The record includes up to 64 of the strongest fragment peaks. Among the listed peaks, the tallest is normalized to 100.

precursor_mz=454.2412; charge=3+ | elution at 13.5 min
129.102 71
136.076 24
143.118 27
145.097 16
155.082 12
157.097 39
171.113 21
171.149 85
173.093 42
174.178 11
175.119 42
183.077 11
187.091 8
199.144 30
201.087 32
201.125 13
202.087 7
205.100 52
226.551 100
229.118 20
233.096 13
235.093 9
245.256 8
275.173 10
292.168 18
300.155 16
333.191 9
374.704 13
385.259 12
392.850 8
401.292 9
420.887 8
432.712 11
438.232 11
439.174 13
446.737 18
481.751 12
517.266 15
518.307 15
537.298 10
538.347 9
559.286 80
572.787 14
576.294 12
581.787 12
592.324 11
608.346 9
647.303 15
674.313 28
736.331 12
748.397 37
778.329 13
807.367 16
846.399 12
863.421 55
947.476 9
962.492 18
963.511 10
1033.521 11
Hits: {"VVEAVDTETNKR": "99%"}
Theoretical neutral mass: 1359.6994 Da
Mass error: +1.7 ppm
From protein: Protein kinase domain-containing protein (FOMPIDRAFT_1029845, S8E8M3)
Neutral mass: 1359.702 Da
Order not fixed by the main ion series: T7-E8, T9-K11
Assignments: 171.149 a2, 175.119 y1, 199.144 b2, 300.155 int. VEA, 374.704 y6^2, 481.751 y8^2, 517.266 y9^2, 518.307 y4, 572.787 y10-H2O^2, 581.787 y10^2, 748.397 y6, 846.399 y7-NH3, 863.421 y7, 962.492 y8, 1033.521 y9

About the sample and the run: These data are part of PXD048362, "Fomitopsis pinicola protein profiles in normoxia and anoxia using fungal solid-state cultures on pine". Taxonomy: Fomitopsis pinicola. Proteins were cut into peptides with trypsin. Instrument for these spectra: Orbitrap Exploris 480.